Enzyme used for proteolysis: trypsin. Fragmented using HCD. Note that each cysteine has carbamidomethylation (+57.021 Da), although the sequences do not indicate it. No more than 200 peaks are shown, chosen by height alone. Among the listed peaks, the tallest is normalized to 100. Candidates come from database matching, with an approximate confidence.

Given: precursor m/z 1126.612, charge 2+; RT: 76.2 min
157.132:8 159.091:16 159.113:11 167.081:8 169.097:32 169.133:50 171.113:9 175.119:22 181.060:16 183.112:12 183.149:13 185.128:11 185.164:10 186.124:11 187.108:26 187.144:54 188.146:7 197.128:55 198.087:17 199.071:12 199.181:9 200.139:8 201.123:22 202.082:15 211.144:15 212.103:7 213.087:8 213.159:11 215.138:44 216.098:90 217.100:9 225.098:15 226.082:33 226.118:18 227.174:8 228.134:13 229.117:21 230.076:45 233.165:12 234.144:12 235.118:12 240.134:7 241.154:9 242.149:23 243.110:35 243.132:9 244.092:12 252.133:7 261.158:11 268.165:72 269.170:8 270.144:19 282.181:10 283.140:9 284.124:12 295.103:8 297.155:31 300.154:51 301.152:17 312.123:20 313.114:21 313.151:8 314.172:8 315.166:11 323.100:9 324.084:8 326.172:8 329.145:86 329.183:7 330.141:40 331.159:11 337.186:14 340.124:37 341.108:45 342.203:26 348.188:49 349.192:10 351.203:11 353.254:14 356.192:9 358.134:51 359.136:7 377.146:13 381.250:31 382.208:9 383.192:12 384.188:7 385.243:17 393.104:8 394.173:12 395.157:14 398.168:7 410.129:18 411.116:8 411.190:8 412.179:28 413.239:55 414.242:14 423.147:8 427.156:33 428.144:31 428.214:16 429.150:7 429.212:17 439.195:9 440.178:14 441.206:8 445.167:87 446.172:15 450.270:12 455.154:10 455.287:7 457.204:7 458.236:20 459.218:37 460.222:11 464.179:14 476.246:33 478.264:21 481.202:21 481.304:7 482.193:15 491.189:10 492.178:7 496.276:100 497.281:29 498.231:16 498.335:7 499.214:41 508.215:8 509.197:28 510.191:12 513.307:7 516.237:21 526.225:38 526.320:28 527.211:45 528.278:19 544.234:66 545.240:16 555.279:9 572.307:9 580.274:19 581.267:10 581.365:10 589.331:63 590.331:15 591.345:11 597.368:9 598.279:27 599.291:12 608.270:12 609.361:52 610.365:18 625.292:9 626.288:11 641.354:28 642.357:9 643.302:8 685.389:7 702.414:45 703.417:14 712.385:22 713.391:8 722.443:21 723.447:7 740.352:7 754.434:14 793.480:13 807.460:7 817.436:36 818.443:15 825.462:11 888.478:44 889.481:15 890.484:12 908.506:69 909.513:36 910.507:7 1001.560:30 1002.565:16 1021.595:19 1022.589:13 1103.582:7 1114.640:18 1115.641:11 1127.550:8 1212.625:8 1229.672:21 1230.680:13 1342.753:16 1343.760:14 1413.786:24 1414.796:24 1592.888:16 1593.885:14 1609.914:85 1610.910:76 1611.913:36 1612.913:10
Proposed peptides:
  VSQNDVPVALDILADILQNSK: 0.99
Formula: C98H166N26O34
Calculated mass: 2251.2060 Da
Intensity explained: 49%
Cleavages seen: 18 of 20
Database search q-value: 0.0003
Observed mass: 2251.209 Da
Order not shown by the fragments: V1-S2, S20-K21
Fragment assignments: int. PVALD at 496.276 | int. SQND at 445.167 | int. NDV at 329.145 | y15 at 1609.914 | y15 iso1 at 1610.910 | int. PVA at 268.165 | b5 at 544.234 | y5 at 589.331 | int. ALDI at 413.239 | int. PVALDI at 609.361 | int. QND at 358.134 | int. ALD at 300.154 | y3 at 348.188 | y6 at 702.414 | b5-17 at 527.211 | y8 at 888.478 | int. SQN at 330.141 | b5-18 at 526.225 | y4-17 at 459.218 | y7 at 817.436 | y15 iso2 at 1611.913 | y4 at 476.246 | b2-18 at 169.097 | int. PVAL at 381.250 | b3-18 at 297.155 | y9 at 1001.560 | int. PVALD iso1 at 497.281 | b4-17 at 412.179 | int. LDI at 342.203 | b2 at 187.108 | y13 iso1 at 1414.796 | y13 at 1413.786 | y11 at 1229.672 | a5 at 516.237 | y4-18 at 458.236 | int. PVALDI iso1 at 610.365 | y10 at 1114.640 | b4 at 429.212 | y12 at 1342.753 | b5 iso1 at 545.240 | y15-17 at 1592.888 | y9 iso1 at 1002.565 | y5 iso1 at 590.331 | y7 iso1 at 818.443 | int. SQND iso1 at 446.172 | y8 iso1 at 889.481 | int. ALDI iso1 at 414.242 | y6 iso1 at 703.417 | y12 iso1 at 1343.760 | y15-17 iso1 at 1593.885 | y11 iso1 at 1230.680 | y8 iso2 at 890.484 | y2 at 234.144 | y4-17 iso1 at 460.222 | b3 at 315.166 | y3-17 at 331.159 | a2 at 159.113 | y10 iso1 at 1115.641 | y15 iso3 at 1612.913 | y3 iso1 at 349.192 | int. LQN at 356.192 | y5-17 at 572.307 | b6-18 at 625.292 | int. PVA iso1 at 269.170 | b6 at 643.302 | int. QNDV at 457.204 | y6-17 at 685.389 | int. LDIL at 455.287 | b7 at 740.352 | int. QND iso1 at 359.136